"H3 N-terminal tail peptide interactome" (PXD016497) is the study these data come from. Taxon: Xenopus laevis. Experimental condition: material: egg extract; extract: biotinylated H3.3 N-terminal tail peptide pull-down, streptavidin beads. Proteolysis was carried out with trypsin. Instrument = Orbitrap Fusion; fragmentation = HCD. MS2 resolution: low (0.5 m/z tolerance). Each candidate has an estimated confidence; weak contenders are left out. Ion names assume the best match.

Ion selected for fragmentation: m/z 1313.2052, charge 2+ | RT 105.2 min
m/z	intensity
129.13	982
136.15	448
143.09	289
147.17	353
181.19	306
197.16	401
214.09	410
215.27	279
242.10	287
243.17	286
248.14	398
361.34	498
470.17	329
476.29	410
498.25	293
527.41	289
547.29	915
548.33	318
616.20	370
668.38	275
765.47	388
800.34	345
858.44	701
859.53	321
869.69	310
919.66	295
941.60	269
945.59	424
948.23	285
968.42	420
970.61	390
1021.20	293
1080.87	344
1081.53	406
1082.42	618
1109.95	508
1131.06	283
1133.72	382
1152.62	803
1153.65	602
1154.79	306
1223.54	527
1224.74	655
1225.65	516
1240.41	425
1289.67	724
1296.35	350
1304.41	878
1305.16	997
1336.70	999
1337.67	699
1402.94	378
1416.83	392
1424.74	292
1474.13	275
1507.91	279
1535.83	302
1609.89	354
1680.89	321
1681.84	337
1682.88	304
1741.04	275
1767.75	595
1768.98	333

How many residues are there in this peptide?
25 residues long.

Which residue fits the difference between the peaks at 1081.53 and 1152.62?
Peak-to-peak difference 71.09; matches alanine (A), residue mass 71.04.

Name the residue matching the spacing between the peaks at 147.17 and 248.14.
Observed difference: 100.97. Matching residue: threonine (T). Residue mass: 101.05.

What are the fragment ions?
147.17 -> y1 +K | 248.14 -> y2 +T | 361.34 -> y3 +L | 476.29 -> y4 +D | 547.29 -> y5 +A | 858.44 -> y8 +PTI | 945.59 -> y9 +S | 1289.67 -> y13 | 968.42 -> b8 | 1081.53 -> b9 +L | 1152.62 -> b10 +A | 1223.54 -> b11 +A | 1336.70 -> b12 +L | 1680.89 -> b16 | 1767.75 -> b17 +S | 129.13 -> y1-18 | 1304.41 -> parent-18(2+) | 136.15 -> imm(Y) | 548.33 -> y5+i | 859.53 -> y8+i | 1153.65 -> b10+i | 1337.67 -> b12+i | 1681.84 -> b16+i

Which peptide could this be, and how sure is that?
MRYVAAYLLAALGGTESPTIADLTK - 99%

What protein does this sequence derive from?
Large ribosomal subunit protein P2 (XELAEV_18022105mg, A0A974D4D1), residues 1 to 25; number of other genes with the same peptide: 1.

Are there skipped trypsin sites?
After R2; 1 in total.